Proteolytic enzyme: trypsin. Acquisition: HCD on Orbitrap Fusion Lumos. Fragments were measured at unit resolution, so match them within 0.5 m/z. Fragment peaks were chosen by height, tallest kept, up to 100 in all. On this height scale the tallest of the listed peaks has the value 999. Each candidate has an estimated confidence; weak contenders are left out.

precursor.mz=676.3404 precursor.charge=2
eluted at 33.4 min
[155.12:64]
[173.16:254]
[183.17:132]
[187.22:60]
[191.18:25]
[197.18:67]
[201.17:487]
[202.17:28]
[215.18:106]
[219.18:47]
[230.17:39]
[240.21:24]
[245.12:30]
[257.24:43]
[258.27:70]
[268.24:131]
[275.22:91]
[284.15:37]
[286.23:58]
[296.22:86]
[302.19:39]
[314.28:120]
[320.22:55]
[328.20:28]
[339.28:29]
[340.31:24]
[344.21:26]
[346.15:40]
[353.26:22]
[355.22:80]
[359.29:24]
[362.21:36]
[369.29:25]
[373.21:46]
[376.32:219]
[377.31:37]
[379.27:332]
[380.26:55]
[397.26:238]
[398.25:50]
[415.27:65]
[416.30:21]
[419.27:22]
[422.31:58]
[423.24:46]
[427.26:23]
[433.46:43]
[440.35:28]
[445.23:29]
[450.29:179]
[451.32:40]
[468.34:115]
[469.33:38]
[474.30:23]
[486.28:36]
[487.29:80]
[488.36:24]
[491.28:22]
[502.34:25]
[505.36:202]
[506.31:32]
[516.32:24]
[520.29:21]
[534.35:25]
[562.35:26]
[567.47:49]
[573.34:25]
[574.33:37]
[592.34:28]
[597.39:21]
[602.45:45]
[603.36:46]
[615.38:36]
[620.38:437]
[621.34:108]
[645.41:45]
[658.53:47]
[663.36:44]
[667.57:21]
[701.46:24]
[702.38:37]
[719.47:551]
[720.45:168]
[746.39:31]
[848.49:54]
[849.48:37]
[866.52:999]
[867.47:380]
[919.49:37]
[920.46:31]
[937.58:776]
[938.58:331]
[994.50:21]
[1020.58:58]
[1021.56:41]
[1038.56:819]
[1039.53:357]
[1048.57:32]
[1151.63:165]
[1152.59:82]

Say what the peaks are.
[(866.52, "y7"), (1038.56, "y9"), (937.58, "y8"), (719.47, "y6"), (201.17, "b2"), (620.38, "y5"), (867.47, "y7 M+1"), (1039.53, "y9 M+1"), (938.58, "y8 M+1"), (173.16, "a2"), (397.26, "b4-H2O"), (376.32, "y3"), (505.36, "y4"), (720.45, "y6 M+1"), (1151.63, "y10"), (183.17, "b2-H2O"), (314.28, "b3"), (468.34, "b5-H2O"), (621.34, "y5 M+1"), (275.22, "y2"), (296.22, "b3-H2O"), (1152.59, "y10 M+1"), (487.29, "y4-H2O"), (258.27, "y2-NH3"), (415.27, "b4"), (1020.58, "y9-H2O"), (286.23, "a3"), (848.49, "y7-H2O"), (398.25, "b4-H2O M+1"), (257.24, "y2-H2O"), (377.31, "y3 M+1"), (919.49, "y8-H2O"), (702.38, "y6-NH3"), (615.38, "b6-H2O"), (486.28, "b5"), (506.31, "y4 M+1"), (701.46, "y6-H2O"), (359.29, "y3-NH3"), (416.30, "b4 M+1")]

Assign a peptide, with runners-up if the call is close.
1. EALTAFVDETQK (confidence 99%)

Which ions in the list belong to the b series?
b2, b3, b4 and b5.

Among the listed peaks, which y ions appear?
y2, y3, y4, y5, y6, y7, y8, y9 and y10.